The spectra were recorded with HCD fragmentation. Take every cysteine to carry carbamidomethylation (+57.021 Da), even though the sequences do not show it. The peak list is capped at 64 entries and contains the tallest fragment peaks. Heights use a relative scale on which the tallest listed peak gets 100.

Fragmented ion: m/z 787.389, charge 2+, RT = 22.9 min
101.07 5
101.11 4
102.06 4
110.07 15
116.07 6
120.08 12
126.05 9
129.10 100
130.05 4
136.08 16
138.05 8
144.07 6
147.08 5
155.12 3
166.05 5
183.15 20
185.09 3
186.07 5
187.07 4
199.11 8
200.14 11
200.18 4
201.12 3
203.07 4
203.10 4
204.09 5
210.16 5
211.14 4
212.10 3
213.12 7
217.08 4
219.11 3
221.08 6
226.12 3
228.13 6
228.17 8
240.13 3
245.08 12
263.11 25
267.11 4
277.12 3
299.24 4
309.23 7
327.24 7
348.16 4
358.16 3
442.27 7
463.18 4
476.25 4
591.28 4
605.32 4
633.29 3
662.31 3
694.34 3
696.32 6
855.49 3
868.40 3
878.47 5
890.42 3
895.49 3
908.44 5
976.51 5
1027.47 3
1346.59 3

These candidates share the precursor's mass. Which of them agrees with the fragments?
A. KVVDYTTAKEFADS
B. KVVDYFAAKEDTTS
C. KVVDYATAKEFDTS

A, i.e. KVVDYTTAKEFADS. Matching b and y ions: 9 for A, 5 for B and 5 for C.

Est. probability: 99%
Ions assigned:
* 101.11 = a(1)
* 102.06 = imm. E
* 120.08 = imm. F
* 136.08 = imm. Y
* 200.18 = a(2)
* 203.07 = y(2)-H2O
* 210.16 = b(2)-H2O
* 211.14 = b(2)-NH3
* 221.08 = y(2)
* 228.17 = b(2)
* 299.24 = a(3)
* 309.23 = b(3)-H2O
* 327.24 = b(3)
* 348.16 = internal EFA
* 442.27 = b(4)
* 463.18 = internal EFAD
* 476.25 = internal AKEF
* 605.32 = b(5)
* 696.32 = y(6)
* 868.40 = y(8)
* 878.47 = b(8)
* 1346.59 = y(12)